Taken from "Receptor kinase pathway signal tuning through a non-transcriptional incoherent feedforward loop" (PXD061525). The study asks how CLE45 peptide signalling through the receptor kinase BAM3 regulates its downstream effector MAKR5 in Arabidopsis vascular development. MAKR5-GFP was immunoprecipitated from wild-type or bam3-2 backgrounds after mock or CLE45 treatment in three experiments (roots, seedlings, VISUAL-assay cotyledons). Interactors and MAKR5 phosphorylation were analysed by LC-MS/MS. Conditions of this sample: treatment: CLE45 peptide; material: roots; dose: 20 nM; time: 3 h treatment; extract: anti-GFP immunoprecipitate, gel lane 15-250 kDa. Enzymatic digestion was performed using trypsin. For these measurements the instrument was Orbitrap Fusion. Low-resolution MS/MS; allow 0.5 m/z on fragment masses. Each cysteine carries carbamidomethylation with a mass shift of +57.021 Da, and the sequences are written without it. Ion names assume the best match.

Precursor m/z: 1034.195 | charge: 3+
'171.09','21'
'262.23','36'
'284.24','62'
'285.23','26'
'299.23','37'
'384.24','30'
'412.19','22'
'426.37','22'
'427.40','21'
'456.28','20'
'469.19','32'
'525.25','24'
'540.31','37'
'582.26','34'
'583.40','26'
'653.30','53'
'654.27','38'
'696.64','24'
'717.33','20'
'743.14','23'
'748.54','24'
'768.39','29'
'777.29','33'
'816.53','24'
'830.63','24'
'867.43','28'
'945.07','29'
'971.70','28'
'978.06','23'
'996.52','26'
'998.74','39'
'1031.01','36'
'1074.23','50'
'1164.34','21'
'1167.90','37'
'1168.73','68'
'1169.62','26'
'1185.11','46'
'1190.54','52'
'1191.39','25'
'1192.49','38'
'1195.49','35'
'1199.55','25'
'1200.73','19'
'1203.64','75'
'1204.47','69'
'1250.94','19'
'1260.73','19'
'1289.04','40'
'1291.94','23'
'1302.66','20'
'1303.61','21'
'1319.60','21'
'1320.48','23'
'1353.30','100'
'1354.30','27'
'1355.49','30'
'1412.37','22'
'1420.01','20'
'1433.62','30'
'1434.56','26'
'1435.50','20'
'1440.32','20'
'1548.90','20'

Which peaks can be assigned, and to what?
262.23,y2
540.31,y4
653.30,y5
768.39,y6
867.43,y7
996.52,y8
1190.54,y10
1433.62,y12
717.33,y12++
830.63,y14++
1074.23,y19++
1167.90,y21++
1203.64,y22++
1289.04,y24++
171.09,b2
284.24,b3
525.25,b6
582.26,b7
1420.01,b28++
748.54,b9-H2O
1191.39,y10 isotope
1434.56,y12 isotope

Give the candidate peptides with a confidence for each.
1. VAIIGAGLAGMSTAVELLDQGHEVDIYDSR, probability 0.99

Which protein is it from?
Zeta-carotene desaturase, chloroplastic/chromoplastic (ZDS1, Q38893), residues 59 to 88 (not unique: other genes encoding it, 1).

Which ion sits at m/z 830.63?
Ion y14++ is the peak at m/z 830.63: the last 14 residues (LLDQGHEVDIYDSR), charge 2+.

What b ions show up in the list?
b2, b3, b6, b7 and b28.

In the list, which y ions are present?
y2, y4, y5, y6, y7, y8, y10, y12, y14, y19, y21, y22 and y24.